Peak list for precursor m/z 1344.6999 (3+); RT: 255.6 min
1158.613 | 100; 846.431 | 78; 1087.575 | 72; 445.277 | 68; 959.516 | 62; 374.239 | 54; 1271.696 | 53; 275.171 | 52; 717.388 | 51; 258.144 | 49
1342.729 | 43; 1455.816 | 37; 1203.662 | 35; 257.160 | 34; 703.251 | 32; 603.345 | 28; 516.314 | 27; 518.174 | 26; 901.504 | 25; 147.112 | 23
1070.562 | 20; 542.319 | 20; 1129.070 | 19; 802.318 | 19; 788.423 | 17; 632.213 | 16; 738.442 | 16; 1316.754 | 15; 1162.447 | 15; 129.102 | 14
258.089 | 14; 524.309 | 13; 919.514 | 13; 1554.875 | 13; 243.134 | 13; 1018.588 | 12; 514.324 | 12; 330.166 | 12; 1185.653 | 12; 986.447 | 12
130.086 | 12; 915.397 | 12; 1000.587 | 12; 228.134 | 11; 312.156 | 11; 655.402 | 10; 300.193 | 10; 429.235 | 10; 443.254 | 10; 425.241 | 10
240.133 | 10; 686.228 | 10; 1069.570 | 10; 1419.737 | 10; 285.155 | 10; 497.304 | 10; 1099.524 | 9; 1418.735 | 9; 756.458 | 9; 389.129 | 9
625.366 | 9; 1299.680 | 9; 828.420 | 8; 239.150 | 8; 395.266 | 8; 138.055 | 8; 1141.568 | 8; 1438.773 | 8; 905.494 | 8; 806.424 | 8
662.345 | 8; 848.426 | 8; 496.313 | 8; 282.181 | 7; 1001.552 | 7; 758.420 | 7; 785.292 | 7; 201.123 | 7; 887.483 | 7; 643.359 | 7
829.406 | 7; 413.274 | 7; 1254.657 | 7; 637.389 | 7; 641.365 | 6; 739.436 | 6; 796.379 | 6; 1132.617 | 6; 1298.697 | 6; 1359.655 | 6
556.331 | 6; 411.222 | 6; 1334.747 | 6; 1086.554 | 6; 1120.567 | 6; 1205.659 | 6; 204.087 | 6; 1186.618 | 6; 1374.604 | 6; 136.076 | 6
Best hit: LESLVLTYVNAISSGDLPC[Carbamidomethyl]MENAVLALAQIENSAAVQK (high, 99%)
Molecular formula: C175H291N45O59S2 | Calculated mass: 4031.0595 Da | Precursor mass error: +4.5 ppm | Share of listed intensity explained: 78% | Protein: Guanylate-binding protein 1 (GBP1, P32455) | Residues: 293-330 | Observed mass: 4031.078 Da | Residues whose order the peaks leave open: L1-E2, S13-L17, P18-A23
Assignments:
y1-18: 129.102
y1-17: 130.086
immonium Y: 136.076
y1: 147.112
internal-SL: 201.123
internal-VQ: 228.134
b2: 243.134
y2-18: 257.160
internal-PC[Carbamidomethyl]: 258.089
y2-17: 258.144
y2: 275.171
internal-SLV-18: 282.181
internal-VNA: 285.155
internal-SLV: 300.193
b3-18: 312.156
b3: 330.166
y3: 374.239
internal-PC[Carbamidomethyl]M: 389.129
internal-SLVL: 413.274
b4-18: 425.241
internal-ESLV: 429.235
b4: 443.254
y4: 445.277
a5: 514.324
y5: 516.314
internal-PC[Carbamidomethyl]ME: 518.174
b5-18: 524.309
b5: 542.319
y6: 603.345
internal-PC[Carbamidomethyl]MEN: 632.213
b6-18: 637.389
b6: 655.402
internal-PC[Carbamidomethyl]MENA: 703.251
y7: 717.388
b7-18: 738.442
b7: 756.458
y8-18: 828.420
y8-17: 829.406
y8: 846.431
b8-18: 901.504
b8: 919.514
y9: 959.516
b9: 1018.588
y10-18: 1069.570
y10: 1087.575
y21^2: 1129.070
b10: 1132.617
y11: 1158.613
b11-18: 1185.653
b11: 1203.662
y12: 1271.696
b12: 1316.754
y13: 1342.729
y14: 1455.816
y15: 1554.875

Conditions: Organism(s): Homo sapiens. Sample conditions: material: cell line; strain: KURAMOCHI. Digest: trypsin. How were the ions fragmented? By HCD.